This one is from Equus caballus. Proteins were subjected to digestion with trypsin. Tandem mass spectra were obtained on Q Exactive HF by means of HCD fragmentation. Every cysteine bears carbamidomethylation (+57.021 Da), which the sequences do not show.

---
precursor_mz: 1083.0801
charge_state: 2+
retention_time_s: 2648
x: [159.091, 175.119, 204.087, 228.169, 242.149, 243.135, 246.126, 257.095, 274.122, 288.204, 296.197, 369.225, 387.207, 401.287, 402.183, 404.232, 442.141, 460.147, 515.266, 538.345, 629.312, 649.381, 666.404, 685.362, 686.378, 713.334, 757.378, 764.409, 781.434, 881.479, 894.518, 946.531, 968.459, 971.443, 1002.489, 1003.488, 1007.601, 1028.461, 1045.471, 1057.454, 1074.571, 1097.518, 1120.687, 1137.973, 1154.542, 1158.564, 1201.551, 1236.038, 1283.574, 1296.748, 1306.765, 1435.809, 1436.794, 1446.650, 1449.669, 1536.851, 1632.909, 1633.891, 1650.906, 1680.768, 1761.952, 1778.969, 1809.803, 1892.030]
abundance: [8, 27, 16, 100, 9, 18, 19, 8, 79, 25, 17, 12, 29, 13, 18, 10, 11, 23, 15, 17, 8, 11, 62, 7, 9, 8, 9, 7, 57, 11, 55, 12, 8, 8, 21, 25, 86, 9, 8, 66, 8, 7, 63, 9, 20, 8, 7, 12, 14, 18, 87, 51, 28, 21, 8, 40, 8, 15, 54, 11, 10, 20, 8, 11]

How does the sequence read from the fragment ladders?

The precursor appears at m/z 1083.0801 with charge 2+; its neutral mass is 2164.146 Da.

The y series goes from the C-terminus, and its starting value is water plus a proton (19.018):
y1 175.119: +156.101 = R
y2 288.204: +113.085 = L/I
y3 401.287: +113.083 = L/I
y4 538.345: +137.058 = H
y5 666.404: +128.059 = Q
y6 781.434: +115.030 = D
y7 894.518: +113.084 = L/I
y8 1007.601: +113.083 = L/I
y9 1120.687: +113.086 = L/I
y10 1306.765: +186.078 = W
y11 1435.809: +129.044 = E
y12 1536.851: +101.042 = T
y13 1650.906: +114.055 = N
y14 1778.969: +128.063 = Q
Whole peptide (MH+) minus the last y ion: 386.18 = a gap (residues unknown)

b series (read from the N-terminus; start 1.007, a proton):
b2 274.122: +273.115 = maybe C(+57.02) + L/I, or S + W; order not shown
b3 387.207: +113.085 = L/I
b4 515.266: +128.059 = Q
b5 629.312: +114.046 = N
b(n) 1045.471: +416.159 = a gap (residues unknown)
b(n) 1158.564: +113.093 = L/I

From these steps alone: <gap 273.115>LQNTEWLLLDQHLLR. L = Leu or Ile.

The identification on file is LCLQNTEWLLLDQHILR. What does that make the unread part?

The gap of 273.115 is LC(+57.02), calculated 273.115.
Peptide mass: 2164.146 Da (calculated).

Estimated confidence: near certain, 99%
Annotated peaks: 175.119: y1, 288.204: y2, 401.287: y3, 538.345: y4, 666.404: y5, 781.434: y6, 894.518: y7, 1007.601: y8, 1120.687: y9, 1306.765: y10, 1435.809: y11, 1536.851: y12, 1650.906: y13, 1778.969: y14, 1892.030: y15, 946.531: y15^2, 274.122: b2, 387.207: b3, 515.266: b4, 629.312: b5, 1045.471: b8, 1158.564: b9, 649.381: y5-NH3, 764.409: y6-NH3, 713.334: b6-NH3, 1028.461: b8-NH3, 246.126: a2, 1074.571: precursor-NH3^2, 242.149: internal LQ, 402.183: internal CLQ, 159.091: Imm-W